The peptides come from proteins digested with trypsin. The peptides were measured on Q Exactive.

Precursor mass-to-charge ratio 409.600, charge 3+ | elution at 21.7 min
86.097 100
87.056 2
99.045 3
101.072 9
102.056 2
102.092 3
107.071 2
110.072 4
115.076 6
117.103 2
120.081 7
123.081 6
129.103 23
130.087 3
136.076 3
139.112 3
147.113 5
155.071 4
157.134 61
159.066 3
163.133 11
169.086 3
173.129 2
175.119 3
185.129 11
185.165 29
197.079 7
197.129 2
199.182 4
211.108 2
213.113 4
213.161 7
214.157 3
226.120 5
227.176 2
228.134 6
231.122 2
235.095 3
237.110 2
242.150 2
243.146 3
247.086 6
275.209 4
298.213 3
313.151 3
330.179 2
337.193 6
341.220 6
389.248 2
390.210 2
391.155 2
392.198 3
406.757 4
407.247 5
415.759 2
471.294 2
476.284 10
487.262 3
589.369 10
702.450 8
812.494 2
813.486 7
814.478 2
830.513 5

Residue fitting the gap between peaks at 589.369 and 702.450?
The step is 113.081; leucine or isoleucine (L/I) has residue mass 113.084 and matches it.

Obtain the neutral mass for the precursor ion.
The expression (m/z − 1.00728) × 3 evaluates to 1225.778 Da.

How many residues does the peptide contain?
It has 11 residues.

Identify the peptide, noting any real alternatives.
#1 AILVQLLSNKK, confident

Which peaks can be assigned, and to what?
86.097 Imm-L/I | 157.134 a2 | 185.165 int. LV-CO | 129.103 y1-H2O | 185.129 b2 | 589.369 y5 | 476.284 y4 | 101.072 Imm-Q | 702.450 y6 | 213.161 int. LV | 813.486 y7-NH3 | 341.220 int. LVQ | 228.134 int. VQ | 407.247 y7-NH3++ | 147.113 y1 | 830.513 y7 | 199.182 int. IL-CO | 275.209 y2 | 406.757 y7-H2O++ | 243.146 int. NK | 130.087 y1-NH3 | 214.157 int. QL-CO | 298.213 b3 | 227.176 int. IL | 389.248 y3 | 330.179 int. SNK | 812.494 y7-H2O | 87.056 Imm-N | 242.150 int. QL | 415.759 y7++

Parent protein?
Ornithine carbamoyltransferase (argF, A0A0K2G776), residues 312 to 322.

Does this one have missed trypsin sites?
Yes, 1: after K10.

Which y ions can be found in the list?
y1, y2, y3, y4, y5, y6 and y7.